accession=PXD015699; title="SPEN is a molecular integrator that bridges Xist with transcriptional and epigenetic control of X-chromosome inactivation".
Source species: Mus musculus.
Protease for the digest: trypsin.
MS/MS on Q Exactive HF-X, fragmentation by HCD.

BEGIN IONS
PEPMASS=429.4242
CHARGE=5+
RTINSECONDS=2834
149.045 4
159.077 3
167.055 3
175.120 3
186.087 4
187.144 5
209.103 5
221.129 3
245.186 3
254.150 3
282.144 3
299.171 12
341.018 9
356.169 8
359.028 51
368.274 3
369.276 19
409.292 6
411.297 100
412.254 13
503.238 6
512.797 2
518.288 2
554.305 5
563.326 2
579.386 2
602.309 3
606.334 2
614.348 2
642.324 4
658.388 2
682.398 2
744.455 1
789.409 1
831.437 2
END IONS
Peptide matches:
#1 AHFFVEDATTASALKGVNHK, 90%
Mods: none
Chemical formula: C96H147N27O29
Precursor mass error: -0.6 ppm
Matched intensity: 11%
Cleavages seen: 8 of 19
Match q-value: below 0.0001
Observed mass: 2142.085 Da
Order taken from the database: A1-H2, E6-T9, A11-L14, G16-K20
Ions assigned: y5 = 554.305 | y6 = 682.398 | y10^2+ = 512.797 | y11^2+ = 563.326 | b2 = 209.103 | b3 = 356.169 | b4 = 503.238 | b5 = 602.309